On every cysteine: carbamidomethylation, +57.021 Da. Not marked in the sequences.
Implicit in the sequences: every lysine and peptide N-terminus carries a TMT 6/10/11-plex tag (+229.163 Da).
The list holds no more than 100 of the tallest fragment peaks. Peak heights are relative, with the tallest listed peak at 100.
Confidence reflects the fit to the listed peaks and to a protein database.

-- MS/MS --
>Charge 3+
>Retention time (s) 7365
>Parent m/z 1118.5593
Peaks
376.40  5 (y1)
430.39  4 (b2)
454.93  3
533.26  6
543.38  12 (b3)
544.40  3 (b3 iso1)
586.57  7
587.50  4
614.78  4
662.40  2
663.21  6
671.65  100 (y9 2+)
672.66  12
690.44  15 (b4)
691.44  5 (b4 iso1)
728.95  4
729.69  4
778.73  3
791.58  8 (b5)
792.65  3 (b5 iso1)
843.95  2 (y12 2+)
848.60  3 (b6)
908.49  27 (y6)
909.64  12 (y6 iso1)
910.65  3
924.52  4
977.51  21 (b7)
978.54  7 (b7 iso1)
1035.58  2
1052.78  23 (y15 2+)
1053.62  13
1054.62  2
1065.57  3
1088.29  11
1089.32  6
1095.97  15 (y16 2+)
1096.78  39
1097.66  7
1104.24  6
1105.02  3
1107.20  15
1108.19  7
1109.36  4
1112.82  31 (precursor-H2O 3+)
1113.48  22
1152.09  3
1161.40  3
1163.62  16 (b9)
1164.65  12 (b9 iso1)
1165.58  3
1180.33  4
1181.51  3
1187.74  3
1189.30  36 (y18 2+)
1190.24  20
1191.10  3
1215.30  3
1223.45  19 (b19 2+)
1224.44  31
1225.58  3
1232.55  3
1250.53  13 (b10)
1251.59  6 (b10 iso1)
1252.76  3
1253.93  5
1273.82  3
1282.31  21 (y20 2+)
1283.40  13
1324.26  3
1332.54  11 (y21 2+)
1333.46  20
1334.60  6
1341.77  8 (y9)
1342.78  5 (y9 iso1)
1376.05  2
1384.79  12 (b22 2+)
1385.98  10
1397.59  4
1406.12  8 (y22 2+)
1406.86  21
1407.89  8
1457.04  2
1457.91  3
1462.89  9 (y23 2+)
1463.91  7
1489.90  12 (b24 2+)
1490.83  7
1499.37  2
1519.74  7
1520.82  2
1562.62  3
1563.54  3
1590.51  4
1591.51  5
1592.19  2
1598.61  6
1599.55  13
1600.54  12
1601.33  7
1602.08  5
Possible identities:
1. SLLFTGEGESPCCMVDNYRPPQPLK [99%]
Mods: only the fixed ones | Precursor mass error: -3.0 ppm | Share of listed intensity explained: 51% | Bonds covered: 13 of 24 | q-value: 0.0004 | From protein: Carbonic anhydrase (cahz, A0A671VMP8) | Position in protein: 227-251 | Protein's organism: Sparus aurata | Observed mass: 3352.656 Da | Order not shown by the fragments: S1-L2, G8-E9, P11-C13, M14-D16, N17-R19, P20-Q22, P23-L24

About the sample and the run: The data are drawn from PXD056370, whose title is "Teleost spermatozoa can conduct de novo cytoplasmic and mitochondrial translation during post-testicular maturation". The material is from Sparus aurata. The digesting enzyme was trypsin. The experiment used CID for fragmentation. MS2 resolution: low (0.5 m/z tolerance).